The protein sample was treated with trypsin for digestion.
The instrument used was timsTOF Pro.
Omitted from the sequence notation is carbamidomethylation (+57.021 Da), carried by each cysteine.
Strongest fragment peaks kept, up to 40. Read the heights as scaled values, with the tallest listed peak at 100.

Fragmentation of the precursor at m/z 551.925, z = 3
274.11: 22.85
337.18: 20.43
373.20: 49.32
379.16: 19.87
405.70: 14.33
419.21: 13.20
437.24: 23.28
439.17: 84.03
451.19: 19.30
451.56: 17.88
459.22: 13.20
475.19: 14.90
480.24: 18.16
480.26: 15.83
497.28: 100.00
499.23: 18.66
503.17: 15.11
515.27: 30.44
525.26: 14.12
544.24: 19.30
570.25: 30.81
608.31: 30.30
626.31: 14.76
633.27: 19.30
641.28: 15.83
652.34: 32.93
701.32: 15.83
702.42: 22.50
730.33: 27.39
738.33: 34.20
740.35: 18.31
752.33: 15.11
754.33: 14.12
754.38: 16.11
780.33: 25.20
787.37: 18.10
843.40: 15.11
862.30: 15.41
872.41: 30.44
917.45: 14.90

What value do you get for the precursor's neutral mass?
Taking the proton mass 1.00728 off the m/z and then multiplying by 3 gives 1652.753 Da.

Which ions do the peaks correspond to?
373.20 y(3)+ +PEK, 515.27 y(5)+ +AA, 652.34 y(6)+ +H, 608.31 y(10)++, 451.56 y(11)+++ +H, 439.17 b(3)+ +DWH, 738.33 b(5)+ +LW, 451.19 b(6)++ +Y, 570.25 b(8)++ +TH, 641.28 b(10)++ +AA, 754.33 b(12)++ +PE, 274.11 a(2)+

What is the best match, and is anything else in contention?
1) DWHLWYTHAAPEK - very strong, 99%